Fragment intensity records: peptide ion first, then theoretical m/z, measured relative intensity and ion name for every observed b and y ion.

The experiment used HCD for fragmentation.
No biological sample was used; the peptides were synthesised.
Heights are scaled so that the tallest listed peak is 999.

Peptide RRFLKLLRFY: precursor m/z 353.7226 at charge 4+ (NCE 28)
(351.2321 999) b(5)(2+)
(598.3348 889) y(4)
(361.9136 525) b(8)(3+)
(485.2507 451) y(3)
(313.2095 411) b(2)
(182.0812 216) y(1)
(272.1852 187) b(6)(3+)
(287.1846 178) b(4)(2+)
(711.4188 149) y(5)
(410.9364 86) b(9)(3+)
(329.1496 83) y(2)
(407.7741 73) b(6)(2+)
(157.1084 69) b(2)(2+)
(230.6426 52) b(3)(2+)
(234.4905 50) b(5)(3+)

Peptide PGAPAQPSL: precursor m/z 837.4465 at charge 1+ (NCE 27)
(522.2671 999) b(6)
(612.3351 370) y(6)
(394.2085 83) b(5)
(683.3723 76) y(7)
(316.1867 63) y(3)
(444.2453 50) y(4)
(226.1186 45) b(3)
(706.3519 41) b(8)
(323.1714 39) b(4)
(619.3198 35) b(7)
(219.1339 23) y(2)
(740.3937 16) y(8)
(155.0815 4) b(2)

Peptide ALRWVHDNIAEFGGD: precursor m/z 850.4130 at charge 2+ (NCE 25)
(653.3386 999) b(11)(2+)
(783.8942 562) b(14)(2+)
(726.8727 401) b(12)(2+)
(755.3835 306) b(13)(2+)
(1105.5901 258) b(9)
(588.8173 247) b(10)(2+)
(496.7567 233) b(8)(2+)
(395.1561 215) y(4)
(553.2987 213) b(9)(2+)
(1074.4487 203) y(10)
(1176.6272 185) b(10)
(626.3773 171) b(5)

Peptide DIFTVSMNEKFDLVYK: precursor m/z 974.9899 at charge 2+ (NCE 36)
(229.1183 999) b(2)
(310.1761 739) y(2)
(376.1867 488) b(3)
(147.1128 357) y(1)
(1373.6770 225) y(11)
(477.2344 202) b(4)
(784.4240 115) y(6)
(522.3286 98) y(4)
(687.3421 95) y(11)(2+)
(637.3555 88) y(5)
(409.2445 80) y(3)
(912.5189 78) y(7)
(1286.6449 65) y(10)
(1037.4608 62) b(9)

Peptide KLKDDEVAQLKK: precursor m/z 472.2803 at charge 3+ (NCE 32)
(587.3875 999) y(5)
(242.1863 440) b(2)
(729.3777 423) b(6)
(275.2078 381) y(2)
(388.2918 348) y(3)
(147.1128 330) y(1)
(516.3504 231) y(4)
(686.4559 214) y(6)
(643.8694 147) y(11)(2+)
(1045.5524 144) y(9)
(600.3351 118) b(5)
(899.4833 115) b(8)
(294.1974 115) y(5)(2+)
(828.4462 110) b(7)
(1027.5419 83) b(9)
(300.6712 82) b(5)(2+)
(365.1925 82) b(6)(2+)
(815.4985 74) y(7)
(414.7267 66) b(7)(2+)
(343.7316 54) y(6)(2+)
(523.2798 37) y(9)(2+)
(485.3082 33) b(4)
(930.5255 31) y(8)
(514.2745 25) b(9)(2+)
(1140.6259 22) b(10)
(634.8641 19) b(11)(2+)
(258.6788 16) y(4)(2+)

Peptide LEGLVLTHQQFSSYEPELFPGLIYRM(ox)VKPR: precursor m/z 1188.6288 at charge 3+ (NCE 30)
(916.5162 999) y(15)(2+)
(1470.2473 943) y(24)(2+)
(1419.7234 862) y(23)(2+)
(1149.6012 583) y(19)(2+)
(1287.1647 558) y(21)(2+)
(300.1554 535) b(3)
(1526.7893 533) y(25)(2+)
(413.2395 519) b(4)
(991.5571 445) b(9)
(1223.1354 419) y(20)(2+)
(673.3923 387) y(11)(2+)
(803.4685 354) y(13)(2+)
(512.3079 301) b(5)
(863.4985 253) b(8)
(1119.6157 215) b(10)
(1106.0852 213) y(18)(2+)
(625.3920 198) b(6)
(746.9265 192) y(12)(2+)
(272.1717 157) y(2)

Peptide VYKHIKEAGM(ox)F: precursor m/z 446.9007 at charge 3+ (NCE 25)
(587.3079 999) b(10)(2+)
(166.0863 684) y(1)
(513.7902 331) b(9)(2+)
(620.3132 238) y(10)(2+)
(641.3770 109) b(5)
(538.7815 80) y(9)(2+)
(263.1390 63) b(2)
(528.2929 61) b(4)
(474.7340 54) y(8)(2+)
(485.2794 39) b(8)(2+)
(698.3178 35) y(6)
(313.1216 33) y(2)
(385.2396 25) b(6)(2+)
(391.2340 24) b(3)
(811.4019 23) y(7)

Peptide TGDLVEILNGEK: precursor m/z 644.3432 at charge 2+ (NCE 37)
(274.1034 999) b(3)
(802.4305 338) y(7)
(447.2198 274) y(4)
(560.3038 244) y(5)
(901.4989 219) y(8)
(159.0764 178) b(2)
(673.3879 174) y(6)
(333.1768 174) y(3)
(387.1874 111) b(4)
(147.1128 77) y(1)
(1014.5830 61) y(9)
(1129.6100 33) y(10)
(1186.6313 29) y(11)
(486.2558 23) b(5)

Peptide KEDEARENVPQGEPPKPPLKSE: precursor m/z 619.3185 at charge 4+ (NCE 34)
(670.3770 999) y(6)
(496.7924 474) y(9)(2+)
(536.2569 440) b(9)(2+)
(741.8446 362) b(13)(2+)
(235.0925 327) y(2)
(335.6921 304) y(6)(2+)
(677.3233 250) b(12)(2+)
(992.5775 236) y(9)
(1071.5065 222) b(9)
(148.0604 217) y(1)
(573.3243 199) y(5)
(648.8126 187) b(11)(2+)
(895.5247 157) y(8)
(486.7227 124) b(8)(2+)
(363.1874 124) y(3)
(584.7833 115) b(10)(2+)
(972.4381 64) b(8)
(634.6499 57) b(17)(3+)
(451.8846 54) b(12)(3+)
(798.4720 53) y(7)
(702.3801 45) y(13)(2+)
(287.1658 44) y(5)(2+)
(790.3710 36) b(14)(2+)
(448.2660 35) y(8)(2+)
(739.7097 28) y(20)(3+)
(1482.6819 26) b(13)
(373.1718 25) b(3)
(701.3674 24) y(19)(3+)
(782.7239 24) y(21)(3+)
(258.1448 22) b(2)
(1178.6416 21) y(11)
(704.6955 21) b(19)(3+)
(729.3526 20) b(6)
(527.2498 20) b(14)(3+)
(432.8775 19) b(11)(3+)

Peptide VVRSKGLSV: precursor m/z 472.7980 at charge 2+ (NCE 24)
(423.2638 999) y(8)(2+)
(414.2585 574) b(8)(2+)
(205.1183 491) y(2)
(740.4777 377) b(7)
(370.7425 341) b(7)(2+)
(570.3722 165) b(5)
(746.4519 66) y(7)
(627.3937 60) b(6)
(199.1441 59) b(2)
(355.2452 44) b(3)
(845.5203 43) y(8)
(118.0863 43) y(1)
(590.3508 31) y(6)
(375.2238 25) y(4)
(318.2024 22) y(3)
(827.5098 22) b(8)
(373.7296 19) y(7)(2+)
(442.2773 13) b(4)